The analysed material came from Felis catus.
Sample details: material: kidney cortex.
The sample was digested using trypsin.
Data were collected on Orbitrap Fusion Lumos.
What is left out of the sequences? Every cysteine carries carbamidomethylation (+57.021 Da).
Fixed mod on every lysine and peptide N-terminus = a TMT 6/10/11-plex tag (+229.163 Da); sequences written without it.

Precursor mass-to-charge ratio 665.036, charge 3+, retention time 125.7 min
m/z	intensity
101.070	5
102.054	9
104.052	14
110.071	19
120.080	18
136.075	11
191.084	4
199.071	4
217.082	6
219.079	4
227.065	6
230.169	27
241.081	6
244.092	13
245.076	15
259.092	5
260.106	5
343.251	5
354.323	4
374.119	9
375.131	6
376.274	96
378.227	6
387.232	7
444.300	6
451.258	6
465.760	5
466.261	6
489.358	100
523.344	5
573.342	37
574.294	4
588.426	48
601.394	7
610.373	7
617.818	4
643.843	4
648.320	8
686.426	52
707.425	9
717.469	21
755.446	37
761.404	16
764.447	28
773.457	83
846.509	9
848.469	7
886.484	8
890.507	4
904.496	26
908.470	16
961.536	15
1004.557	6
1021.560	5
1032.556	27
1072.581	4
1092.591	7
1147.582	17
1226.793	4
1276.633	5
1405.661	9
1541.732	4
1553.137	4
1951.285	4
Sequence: LTELSMQDEEVIK (high)
Mods: only the fixed ones | Molecular formula: C81[13C]8H151N17[15N]2O29S | Theoretical neutral mass: 1992.0855 Da | Intensity explained: 76% | From protein: Mitochondrial import inner membrane translocase subunit (TIMM10, A0ABI7ZAG0) | Position in protein: 69-81 | Taxon: Felis catus | Measured neutral mass: 1992.086 Da | Residues the ladder does not order: none
Fragment annotation: {"489.358": "y2", "376.274": "y1", "773.457": "b5", "686.426": "b4", "588.426": "y3", "755.446": "b5-H2O", "573.342": "b3", "1032.556": "b7", "230.169": "tag ion", "904.496": "b6", "717.469": "y4", "1147.582": "b8", "961.536": "y6", "245.076": "internal DE", "104.052": "immonium M", "244.092": "internal QD", "102.054": "immonium E", "846.509": "y5", "1405.661": "b10", "374.119": "internal DEE", "886.484": "b6-H2O", "444.300": "b2", "375.131": "internal MQD", "227.065": "internal DE-H2O", "241.081": "internal EE-H2O", "1004.557": "a7", "217.082": "internal DE-CO", "343.251": "b1", "259.092": "internal EE", "101.070": "immonium Q", "260.106": "internal MQ", "1276.633": "b9", "191.084": "internal SM-CO", "219.079": "internal SM"}